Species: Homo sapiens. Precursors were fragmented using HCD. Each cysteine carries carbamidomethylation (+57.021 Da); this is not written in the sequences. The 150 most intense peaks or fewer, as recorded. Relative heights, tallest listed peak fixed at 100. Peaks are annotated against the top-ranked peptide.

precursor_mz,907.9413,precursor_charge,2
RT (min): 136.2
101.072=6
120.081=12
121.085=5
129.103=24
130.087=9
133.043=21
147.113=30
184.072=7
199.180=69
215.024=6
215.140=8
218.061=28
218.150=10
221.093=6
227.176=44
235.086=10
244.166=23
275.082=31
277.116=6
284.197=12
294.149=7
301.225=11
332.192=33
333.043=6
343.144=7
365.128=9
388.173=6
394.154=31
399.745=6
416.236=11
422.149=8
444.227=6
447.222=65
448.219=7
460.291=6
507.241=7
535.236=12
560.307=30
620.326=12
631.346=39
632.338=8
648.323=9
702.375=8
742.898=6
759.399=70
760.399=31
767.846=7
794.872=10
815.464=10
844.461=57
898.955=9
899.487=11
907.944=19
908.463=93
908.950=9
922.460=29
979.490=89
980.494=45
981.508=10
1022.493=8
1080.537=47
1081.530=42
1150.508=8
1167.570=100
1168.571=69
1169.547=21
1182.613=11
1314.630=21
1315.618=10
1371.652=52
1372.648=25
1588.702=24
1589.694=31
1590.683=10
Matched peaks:
147.113  y1+ +K
218.150  y2+ +A
332.192  y3+ +N
447.222  y4+ +N(deam)
560.307  y5+ +I
631.346  y6+ +A
702.375  y7+ +A
759.399  y8+ +G
922.460  y9+ +Y
979.490  y10+ +G
1080.537  y11+ +T
1167.570  y12+ +S
1314.630  y13+ +F
1371.652  y14+ +G
1588.702  y16+ +GC
794.872  y16++
227.176  b2+ +LL
284.197  b3+ +G
444.227  b4+ +C
648.323  b6+ +GF
129.103  y1-H2O+
130.087  y1-NH3+
199.180  a2+
416.236  a4+
620.326  a6+
898.955  precursor-H2O++
907.944  precursor++
218.061  int GC
221.093  int GY
275.082  int GCG
365.128  int CGF
422.149  int GCGF
120.081  immonium F
133.043  immonium C(cam)
760.399  y8+ iso1
980.494  y10+ iso1
1168.571  y12+ iso1
1372.648  y14+ iso1
1589.694  y16+ iso1
Likeliest peptide: LLGCGFSTGYGAAIN(deam)NAK
ID confidence: probable
Modified residues: deamidation on N15
Theoretical neutral mass: 1813.8669 Da
Error: +0.6 ppm
Organism: Homo sapiens
Observed mass: 1813.868 Da
Residues the ladder does not order: none